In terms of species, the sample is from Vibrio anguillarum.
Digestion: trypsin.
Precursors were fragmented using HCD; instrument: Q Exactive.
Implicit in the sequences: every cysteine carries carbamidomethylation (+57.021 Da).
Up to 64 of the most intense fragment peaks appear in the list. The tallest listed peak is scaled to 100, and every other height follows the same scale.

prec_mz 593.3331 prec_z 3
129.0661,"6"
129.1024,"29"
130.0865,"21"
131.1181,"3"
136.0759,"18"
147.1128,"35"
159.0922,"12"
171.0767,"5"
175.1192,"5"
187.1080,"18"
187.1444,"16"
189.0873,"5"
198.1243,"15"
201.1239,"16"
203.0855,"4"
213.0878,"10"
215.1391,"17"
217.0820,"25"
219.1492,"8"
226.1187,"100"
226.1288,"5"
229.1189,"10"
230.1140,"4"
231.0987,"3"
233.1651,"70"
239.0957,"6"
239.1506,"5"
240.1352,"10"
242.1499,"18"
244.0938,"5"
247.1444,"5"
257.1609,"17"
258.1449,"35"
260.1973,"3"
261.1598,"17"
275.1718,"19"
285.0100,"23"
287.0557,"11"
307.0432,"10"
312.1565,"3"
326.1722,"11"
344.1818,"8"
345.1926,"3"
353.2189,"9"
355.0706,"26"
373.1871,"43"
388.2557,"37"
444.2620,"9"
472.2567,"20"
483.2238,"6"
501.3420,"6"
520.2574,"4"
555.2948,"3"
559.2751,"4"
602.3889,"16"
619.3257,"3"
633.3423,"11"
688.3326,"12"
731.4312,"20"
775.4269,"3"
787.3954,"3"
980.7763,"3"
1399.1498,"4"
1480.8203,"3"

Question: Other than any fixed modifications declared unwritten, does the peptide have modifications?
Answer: The answer is no.

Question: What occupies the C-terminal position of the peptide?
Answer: The residue is lysine (K).

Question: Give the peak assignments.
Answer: y1 = 147.1128, y2 = 275.1718, y3 = 388.2557, y4 = 501.3420, y5 = 602.3889, y6 = 731.4312, b2 = 261.1598, b5 = 633.3423, y1-18 = 129.1024, y1-17 = 130.0865, y2-18 = 257.1609, y2-17 = 258.1449, a2 = 233.1651, int(ETI-18) = 326.1722, int(ETI) = 344.1818, int(PQF) = 373.1871, int(PQFV) = 472.2567, int(PQFVTD) = 688.3326

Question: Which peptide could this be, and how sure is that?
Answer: FLPQFVTDVETILQK (99%)

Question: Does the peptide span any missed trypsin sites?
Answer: No.